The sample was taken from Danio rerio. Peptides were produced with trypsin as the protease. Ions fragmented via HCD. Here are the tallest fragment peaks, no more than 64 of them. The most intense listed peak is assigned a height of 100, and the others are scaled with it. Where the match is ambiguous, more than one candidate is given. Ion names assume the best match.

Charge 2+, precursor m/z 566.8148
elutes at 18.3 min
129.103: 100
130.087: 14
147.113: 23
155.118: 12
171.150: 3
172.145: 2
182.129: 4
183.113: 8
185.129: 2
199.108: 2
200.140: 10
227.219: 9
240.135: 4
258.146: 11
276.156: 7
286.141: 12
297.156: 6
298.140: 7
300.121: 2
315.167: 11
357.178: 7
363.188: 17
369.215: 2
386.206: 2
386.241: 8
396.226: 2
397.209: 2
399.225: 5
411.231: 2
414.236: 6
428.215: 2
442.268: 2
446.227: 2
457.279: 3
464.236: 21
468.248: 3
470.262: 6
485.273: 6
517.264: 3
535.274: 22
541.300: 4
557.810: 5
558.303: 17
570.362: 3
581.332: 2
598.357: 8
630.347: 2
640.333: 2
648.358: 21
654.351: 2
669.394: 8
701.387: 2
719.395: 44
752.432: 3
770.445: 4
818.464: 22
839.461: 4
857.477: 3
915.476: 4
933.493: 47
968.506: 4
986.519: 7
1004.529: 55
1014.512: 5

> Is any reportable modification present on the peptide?
Modifications to report: none.

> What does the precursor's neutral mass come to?
By the relation M = (m/z − 1.00728) × 2, M is 1131.615 Da.

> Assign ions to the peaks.
147.113 (y1), 276.156 (y2), 363.188 (y3), 464.236 (y4), 535.274 (y5), 648.358 (y6), 719.395 (y7), 818.464 (y8), 933.493 (y9), 1004.529 (y10), 200.140 (b2), 315.167 (b3), 414.236 (b4), 485.273 (b5), 598.357 (b6), 669.394 (b7), 770.445 (b8), 857.477 (b9), 986.519 (b10), 129.103 (y1-H2O), 130.087 (y1-NH3), 258.146 (y2-H2O), 446.227 (y4-H2O), 517.264 (y5-H2O), 630.347 (y6-H2O), 701.387 (y7-H2O), 915.476 (y9-H2O), 182.129 (b2-H2O), 183.113 (b2-NH3), 297.156 (b3-H2O), 298.140 (b3-NH3), 396.226 (b4-H2O), 397.209 (b4-NH3), 468.248 (b5-NH3), 581.332 (b6-NH3), 752.432 (b8-H2O), 839.461 (b9-H2O), 968.506 (b10-H2O), 172.145 (a2), 386.241 (a4), 457.279 (a5), 570.362 (a6), 557.810 (p-H2O 2+), 558.303 (p-NH3 2+), 185.129 (int AL), 286.141 (int ADV), 357.178 (int ADVA), 399.225 (int DVAL)

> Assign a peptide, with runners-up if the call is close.
KADVALATSEK
How sure: secure

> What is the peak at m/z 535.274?
The peak at m/z 535.274 is the ion y5, which here means the last 5 residues (ATSEK), charge 1+.

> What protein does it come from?
Uncharacterized protein LOC327541 (fi16e01, F1Q9S3), residues 112 to 122.